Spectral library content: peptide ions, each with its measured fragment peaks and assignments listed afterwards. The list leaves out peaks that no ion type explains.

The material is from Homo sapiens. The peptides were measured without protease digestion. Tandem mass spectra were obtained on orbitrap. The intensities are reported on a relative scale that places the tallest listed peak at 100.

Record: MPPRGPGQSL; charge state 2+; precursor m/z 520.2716
132.102 52 y1
501.262 12 y5
793.416 16 a8
811.442 100 y8
821.409 10 b8
908.497 53 y9
Assignment confidence: secure

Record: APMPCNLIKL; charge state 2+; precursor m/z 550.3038
132.102 7 y1
141.102 66 a2
169.097 64 b2
242.187 5 y2-18
260.197 31 y2
282.128 9 b3-18
315.112 63 int(PCN)
331.144 8 int(CNL)
400.738 5 y7(2+)
428.196 100 int(PCNL)
446.153 5 int(MPCN)
541.281 34 int(PCNLI)
614.242 6 b6
656.289 9 int(PMPCNL)
669.373 6 int(PCNLIK)
800.469 57 y7
931.510 18 y8
Assignment confidence: secure